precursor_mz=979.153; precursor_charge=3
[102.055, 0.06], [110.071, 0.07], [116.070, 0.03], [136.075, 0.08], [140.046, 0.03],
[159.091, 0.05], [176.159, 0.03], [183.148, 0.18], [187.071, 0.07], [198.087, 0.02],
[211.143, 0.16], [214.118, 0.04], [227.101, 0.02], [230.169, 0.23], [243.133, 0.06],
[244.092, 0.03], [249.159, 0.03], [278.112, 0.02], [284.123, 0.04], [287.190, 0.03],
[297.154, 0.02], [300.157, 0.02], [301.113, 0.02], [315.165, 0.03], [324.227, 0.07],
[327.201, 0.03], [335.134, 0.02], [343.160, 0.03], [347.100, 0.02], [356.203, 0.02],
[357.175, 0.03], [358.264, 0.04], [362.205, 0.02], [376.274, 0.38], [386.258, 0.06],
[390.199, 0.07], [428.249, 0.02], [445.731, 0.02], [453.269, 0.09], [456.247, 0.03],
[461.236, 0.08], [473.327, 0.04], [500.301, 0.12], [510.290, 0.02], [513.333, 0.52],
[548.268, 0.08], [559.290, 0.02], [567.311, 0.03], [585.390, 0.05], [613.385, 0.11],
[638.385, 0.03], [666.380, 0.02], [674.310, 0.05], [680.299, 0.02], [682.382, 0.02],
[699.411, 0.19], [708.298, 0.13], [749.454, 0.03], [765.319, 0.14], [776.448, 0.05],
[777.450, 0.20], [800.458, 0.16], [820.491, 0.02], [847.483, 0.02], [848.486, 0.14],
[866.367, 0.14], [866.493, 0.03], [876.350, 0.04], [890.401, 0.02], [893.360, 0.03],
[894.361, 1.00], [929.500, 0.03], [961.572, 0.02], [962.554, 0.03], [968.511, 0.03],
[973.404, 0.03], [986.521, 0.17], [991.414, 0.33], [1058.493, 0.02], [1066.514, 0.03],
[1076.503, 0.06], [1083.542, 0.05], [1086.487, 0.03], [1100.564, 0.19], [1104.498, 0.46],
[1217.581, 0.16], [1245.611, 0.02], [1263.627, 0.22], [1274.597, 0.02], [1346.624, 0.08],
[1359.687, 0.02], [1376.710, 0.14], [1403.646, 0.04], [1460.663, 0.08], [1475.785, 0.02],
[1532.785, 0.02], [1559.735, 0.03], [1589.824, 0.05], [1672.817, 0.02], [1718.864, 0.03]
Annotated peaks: 894.361 -> b6; 513.333 -> y2; 1104.498 -> b8; 376.274 -> y1; 991.414 -> b7; 230.169 -> tag ion; 1263.627 -> y8; 1100.564 -> y7; 699.411 -> y3; 183.148 -> internal-PL-CO; 986.521 -> y6; 800.458 -> y4; 1217.581 -> b9; 211.143 -> internal-PL; 866.367 -> a6; 765.319 -> b5; 1376.710 -> y9; 708.298 -> b4; 453.269 -> internal-EPLL; 1346.624 -> b10; 1460.663 -> b12; 548.268 -> b3; 136.075 -> imm. Y; 461.236 -> b2; 324.227 -> internal-PLL; 187.071 -> internal-GE; 390.199 -> b1; 110.071 -> imm. H; 1076.503 -> a8; 243.133 -> internal-LE; 102.055 -> imm. E; 159.091 -> imm. W; 1589.824 -> y12; 1083.542 -> y7-NH3; 1403.646 -> b11; 214.118 -> internal-GGV; 284.123 -> internal-GEP; 876.350 -> b6-H2O; 358.264 -> y1-H2O; 244.092 -> internal-EGG; 1086.487 -> b8-H2O; 1559.735 -> b13; 1718.864 -> y13; 929.500 -> y5; 357.175 -> internal-LEGG; 343.160 -> internal-EGGV; 567.311 -> internal-PLLEGG; 327.201 -> internal-GGVL; 968.511 -> y6-H2O; 973.404 -> b7-H2O; 456.247 -> y5-H2O^2; 347.100 -> internal-C[Carbamidomethyl]GE; 1475.785 -> y10; 1245.611 -> y8-H2O; 510.290 -> internal-PLLEG; 300.157 -> internal-LEG; 362.205 -> a1; 680.299 -> a4; 301.113 -> internal-NGE; 278.112 -> internal-YN; 1359.687 -> y9-NH3; 1672.817 -> b14; 682.382 -> y3-NH3; 227.101 -> internal-EP; 335.134 -> internal-YNG
ID: [TMT6plex]-C[Carbamidomethyl]ASC[Carbamidomethyl]GEPLLEGGVLYNGETWHK[TMT6plex] [very strong, 99%]
Modified residues: a TMT 6/10/11-plex tag on the N-terminus, carbamidomethylation on C1, carbamidomethylation on C4 and a TMT 6/10/11-plex tag on K22
Elemental formula: C123[13C]8H201N31[15N]2O39S2
Calculated monoisotopic mass: 2934.4410 Da
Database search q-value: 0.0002
From protein: Uncharacterized protein (NEMVEDRAFT_v1g105385, A7S5D2)
Protein's organism: Nematostella vectensis
Precursor neutral mass: 2934.437 Da

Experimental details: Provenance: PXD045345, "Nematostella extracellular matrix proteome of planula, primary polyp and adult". Species of origin: Nematostella vectensis. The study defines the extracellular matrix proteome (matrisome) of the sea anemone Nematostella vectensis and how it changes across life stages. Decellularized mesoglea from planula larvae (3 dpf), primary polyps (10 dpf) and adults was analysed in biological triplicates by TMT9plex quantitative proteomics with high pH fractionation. Conditions of this sample: material: decellularized mesoglea (extracellular matrix). The protease here was trypsin. MS instrument: Q Exactive.